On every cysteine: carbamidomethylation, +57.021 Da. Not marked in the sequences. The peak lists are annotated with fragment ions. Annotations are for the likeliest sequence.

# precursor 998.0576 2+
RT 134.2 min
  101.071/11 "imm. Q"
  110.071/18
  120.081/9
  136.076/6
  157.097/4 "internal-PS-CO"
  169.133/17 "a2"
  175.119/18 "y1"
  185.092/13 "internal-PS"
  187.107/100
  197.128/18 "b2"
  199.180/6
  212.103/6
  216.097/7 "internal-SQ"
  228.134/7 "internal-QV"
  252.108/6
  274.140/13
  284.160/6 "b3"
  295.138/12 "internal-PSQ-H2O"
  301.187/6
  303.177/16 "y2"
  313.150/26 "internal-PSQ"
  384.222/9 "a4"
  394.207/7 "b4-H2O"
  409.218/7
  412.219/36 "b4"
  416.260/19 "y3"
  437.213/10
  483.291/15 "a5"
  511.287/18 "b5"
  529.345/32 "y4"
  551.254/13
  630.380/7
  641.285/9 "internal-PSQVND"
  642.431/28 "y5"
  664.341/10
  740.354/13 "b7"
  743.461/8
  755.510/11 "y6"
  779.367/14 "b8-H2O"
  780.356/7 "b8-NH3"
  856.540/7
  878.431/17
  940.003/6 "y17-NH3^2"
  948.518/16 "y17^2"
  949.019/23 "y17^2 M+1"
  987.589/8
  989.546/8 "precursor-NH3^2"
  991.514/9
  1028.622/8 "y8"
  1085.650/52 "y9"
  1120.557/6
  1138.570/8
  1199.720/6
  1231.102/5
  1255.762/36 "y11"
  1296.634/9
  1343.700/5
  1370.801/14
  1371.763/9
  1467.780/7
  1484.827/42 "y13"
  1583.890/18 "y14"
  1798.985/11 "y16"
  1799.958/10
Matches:
  VPSQVNDGLGCLIILLQR, 99%
Modified residues: only the fixed ones; Theoretical neutral mass: 1994.0983 Da; Backbone bonds with an ion: 14 of 17; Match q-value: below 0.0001; Protein: HEAT repeat-containing protein 1 (Heatr1, G3X9B1); Protein positions: 293-310; Stretches of unproven order: N6-D7, G8-L9, C11-L12

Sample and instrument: The specimen is from Mus musculus. Sample conditions: strain: E14 embryonic stem cells; material: nuclear extract; genotype: endogenous N-terminal FLAG-HA-tagged Kat6b; treatment: FLAG affinity purification, bait KAT6B; extract: anti-FLAG pull-down eluate, in-gel trypsin digest. Proteolysis: trypsin. Spectra were acquired by HCD fragmentation; the instrument was Orbitrap Fusion Lumos.